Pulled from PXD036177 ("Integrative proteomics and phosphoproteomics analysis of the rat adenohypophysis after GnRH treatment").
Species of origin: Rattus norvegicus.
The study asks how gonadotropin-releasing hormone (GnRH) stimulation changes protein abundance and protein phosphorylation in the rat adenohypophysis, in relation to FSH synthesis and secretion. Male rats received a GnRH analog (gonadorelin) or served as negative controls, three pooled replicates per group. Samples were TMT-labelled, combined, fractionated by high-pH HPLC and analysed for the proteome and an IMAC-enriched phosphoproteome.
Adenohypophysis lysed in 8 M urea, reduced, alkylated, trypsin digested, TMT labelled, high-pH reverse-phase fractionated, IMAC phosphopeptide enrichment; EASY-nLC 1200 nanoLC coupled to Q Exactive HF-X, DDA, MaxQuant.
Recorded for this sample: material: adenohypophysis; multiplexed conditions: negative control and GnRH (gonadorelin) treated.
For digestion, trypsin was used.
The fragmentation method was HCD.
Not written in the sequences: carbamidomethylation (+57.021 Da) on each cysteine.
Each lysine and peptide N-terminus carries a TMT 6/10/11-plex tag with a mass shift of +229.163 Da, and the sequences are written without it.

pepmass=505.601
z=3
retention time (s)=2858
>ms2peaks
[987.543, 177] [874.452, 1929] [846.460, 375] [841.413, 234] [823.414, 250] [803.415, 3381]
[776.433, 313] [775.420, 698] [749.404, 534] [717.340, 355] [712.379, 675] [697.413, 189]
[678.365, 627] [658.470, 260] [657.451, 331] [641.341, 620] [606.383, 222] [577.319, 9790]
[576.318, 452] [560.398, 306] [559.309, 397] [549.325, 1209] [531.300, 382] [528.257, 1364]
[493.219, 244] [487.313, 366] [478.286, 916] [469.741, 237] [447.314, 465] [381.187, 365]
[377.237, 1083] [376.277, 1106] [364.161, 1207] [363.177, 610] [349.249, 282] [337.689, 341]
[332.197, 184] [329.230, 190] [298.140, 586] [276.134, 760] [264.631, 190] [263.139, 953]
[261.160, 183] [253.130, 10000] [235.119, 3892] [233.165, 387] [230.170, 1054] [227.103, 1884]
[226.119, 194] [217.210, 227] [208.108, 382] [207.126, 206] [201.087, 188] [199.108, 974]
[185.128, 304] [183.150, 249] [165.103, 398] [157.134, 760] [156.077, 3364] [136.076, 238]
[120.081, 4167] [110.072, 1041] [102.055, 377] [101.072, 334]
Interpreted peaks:
| m/z | ion |
|---|---|
| 156.077 | y1 |
| 253.130 | y2 |
| 381.187 | y3 |
| 528.257 | y4 |
| 264.631 | y4 2+ |
| 641.341 | y5 |
| 712.379 | y6 |
| 841.413 | y7 |
| 469.741 | y8 2+ |
| 377.237 | b1 |
| 577.319 | b3 |
| 803.415 | b5 |
| 874.452 | b6 |
| 987.543 | b7 |
| 235.119 | y2-H2O |
| 363.177 | y3-H2O |
| 364.161 | y3-NH3 |
| 823.414 | y7-H2O |
| 559.309 | b3-H2O |
| 478.286 | a2 |
| 549.325 | a3 |
| 775.420 | a5 |
| 846.460 | a6 |
| 157.134 | AL-CO internal |
| 185.128 | AL internal |
| 199.108 | PE-CO internal |
| 201.087 | EA internal |
| 226.119 | QP internal |
| 227.103 | PE internal |
| 233.165 | LF-CO internal |
| 261.160 | LF internal |
| 276.134 | FQ internal |
| 298.140 | EAP internal |
| 332.197 | ALF internal |
| 101.072 | imm Q |
| 102.055 | imm E |
| 110.072 | imm H |
| 120.081 | imm F |
| 230.170 | whole tag |
First choice: FEAPEALFQPH
ID confidence: high
Chemical formula: C69[13C]4H104N15[15N]O19 | Intensity explained: 85% | Bond coverage: 9 of 10 | Source protein: Actin-related protein 2 (Actr2, Q5M7U6) | Protein positions: 259-269 | Peptide ends: one end was not made by the enzyme | Residues whose order the peaks leave open: E2-A3